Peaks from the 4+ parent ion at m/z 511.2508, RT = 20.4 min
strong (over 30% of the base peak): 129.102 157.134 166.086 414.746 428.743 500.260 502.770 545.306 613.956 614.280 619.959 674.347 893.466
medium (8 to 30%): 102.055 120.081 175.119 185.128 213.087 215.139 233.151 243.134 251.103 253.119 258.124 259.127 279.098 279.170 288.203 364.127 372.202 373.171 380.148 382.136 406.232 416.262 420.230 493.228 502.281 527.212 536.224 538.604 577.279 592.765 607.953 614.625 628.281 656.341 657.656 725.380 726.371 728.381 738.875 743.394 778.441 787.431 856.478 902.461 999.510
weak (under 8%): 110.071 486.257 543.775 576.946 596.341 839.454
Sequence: AIEDHFDKSPDLEEQLR (99%)
Modifications: none | Molecular formula: C88H136N24O32 | Bonds covered: 14 of 16 | Observed mass: 2040.974 Da
What each peak is:
y1 +R 175.12
y2 +L 288.20
y3 +Q 416.26
y4 +E 545.31
y5 +E 674.35
y6 +L 787.43
y7 +D 902.46
y8 +P 999.51
y8 2+ 500.26
y9 2+ +S 543.78
y12 2+ +FDK 738.88
y13 3+ +H 538.60
y14 3+ +D 576.95
y15 3+ +E 619.96
y16 3+ +I 657.66
b2 +AI 185.13
b11 2+ 628.28
y5-H2O 656.34
a2 157.13
EDH-H2O internal 364.13
EDH internal 382.14
imm. E 102.06
imm. H 110.07
imm. F 120.08
y14 3+ iso1 577.28

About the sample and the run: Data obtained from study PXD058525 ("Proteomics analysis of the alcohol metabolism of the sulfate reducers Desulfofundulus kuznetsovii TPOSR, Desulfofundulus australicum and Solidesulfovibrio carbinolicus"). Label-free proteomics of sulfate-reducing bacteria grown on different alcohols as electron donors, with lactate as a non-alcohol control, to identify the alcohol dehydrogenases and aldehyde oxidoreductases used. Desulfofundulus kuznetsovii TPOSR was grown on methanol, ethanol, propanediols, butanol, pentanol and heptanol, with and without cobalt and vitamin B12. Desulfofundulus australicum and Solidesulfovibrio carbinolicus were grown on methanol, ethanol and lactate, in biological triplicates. Digest: trypsin. Instrument = Orbitrap Exploris 480; fragmentation = HCD.